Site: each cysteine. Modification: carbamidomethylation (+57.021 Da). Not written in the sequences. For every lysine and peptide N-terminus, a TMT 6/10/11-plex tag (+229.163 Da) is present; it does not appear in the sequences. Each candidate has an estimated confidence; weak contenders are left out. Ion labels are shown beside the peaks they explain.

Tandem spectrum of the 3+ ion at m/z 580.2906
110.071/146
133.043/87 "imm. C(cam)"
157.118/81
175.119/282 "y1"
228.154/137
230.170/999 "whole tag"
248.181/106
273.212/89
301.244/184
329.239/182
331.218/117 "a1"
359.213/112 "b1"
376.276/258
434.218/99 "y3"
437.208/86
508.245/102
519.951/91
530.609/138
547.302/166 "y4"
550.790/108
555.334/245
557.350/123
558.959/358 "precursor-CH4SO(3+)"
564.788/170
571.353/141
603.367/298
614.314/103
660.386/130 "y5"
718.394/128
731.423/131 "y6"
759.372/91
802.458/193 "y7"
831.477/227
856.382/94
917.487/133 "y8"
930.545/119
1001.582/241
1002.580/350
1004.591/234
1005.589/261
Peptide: EM[Oxidation]CRDAALLCVR - high
PTMs: oxidation on M2 | Formula: C67[13C]4H124N21[15N]O22S3 | Theoretical neutral mass: 1737.8527 Da | Precursor error: -1.6 ppm | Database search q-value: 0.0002 | Protein match: Outer mitochondrial transmembrane helix translocase (Atad1, Q9D5T0) | Residues: 301-312 | Species: Mus musculus | Observed mass: 1737.850 Da | Order not shown by the fragments: M2-R4, C10-V11

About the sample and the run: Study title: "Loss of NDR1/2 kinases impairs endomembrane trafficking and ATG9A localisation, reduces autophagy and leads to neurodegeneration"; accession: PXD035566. Species: Mus musculus. Conditions of this sample: strain: C57BL/6J background; material: hippocampus; time: postnatal day 20; extract: total proteome (phospho-enrichment flow-through), high-pH reversed-phase fraction; tmt mix: 5 control and 5 Ndr1/2 double knockout hippocampi; fraction: high-pH fraction 4. Digestion of the proteins employed trypsin. Recorded with HCD fragmentation (instrument: Orbitrap Eclipse).